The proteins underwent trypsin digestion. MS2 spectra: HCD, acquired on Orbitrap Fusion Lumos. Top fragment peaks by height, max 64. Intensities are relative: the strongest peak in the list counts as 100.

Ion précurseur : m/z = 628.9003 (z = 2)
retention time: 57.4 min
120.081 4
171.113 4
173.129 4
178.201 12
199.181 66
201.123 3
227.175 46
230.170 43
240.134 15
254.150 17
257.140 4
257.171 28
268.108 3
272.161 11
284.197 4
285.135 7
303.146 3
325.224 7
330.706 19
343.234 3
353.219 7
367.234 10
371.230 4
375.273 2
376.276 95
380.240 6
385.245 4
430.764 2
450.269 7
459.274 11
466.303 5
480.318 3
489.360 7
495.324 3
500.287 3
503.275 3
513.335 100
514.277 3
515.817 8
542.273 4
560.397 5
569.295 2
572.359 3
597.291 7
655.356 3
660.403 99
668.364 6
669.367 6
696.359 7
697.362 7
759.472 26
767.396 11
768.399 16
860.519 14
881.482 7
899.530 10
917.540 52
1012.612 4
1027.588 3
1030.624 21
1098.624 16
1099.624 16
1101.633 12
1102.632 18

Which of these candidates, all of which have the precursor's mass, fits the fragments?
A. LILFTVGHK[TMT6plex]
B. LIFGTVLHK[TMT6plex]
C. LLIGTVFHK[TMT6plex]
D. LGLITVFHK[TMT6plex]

C, sequence LLIGTVFHK[TMT6plex].

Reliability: 99%
Ion assignments: y1 (376.276); y2 (513.335); y3 (660.403); y4 (759.472); y4++ (380.240); y5 (860.519); y5++ (430.764); y6 (917.540); y6++ (459.274); y7 (1030.624); y7++ (515.817); y8++ (572.359); b2 (227.175); y2-H2O (495.324); y6-H2O (899.530); y6-H2O++ (450.269); y7-H2O (1012.612); b5-H2O (480.318); a2 (199.181); internal IG (171.113); internal TV-CO (173.129); internal TV (201.123); internal IGT-H2O (254.150); internal FH-CO (257.140); internal IGT (272.161); internal LIG (284.197); internal FH (285.135); internal IGTV (371.230); internal LIGT (385.245); F immonium (120.081); intact tag (230.170)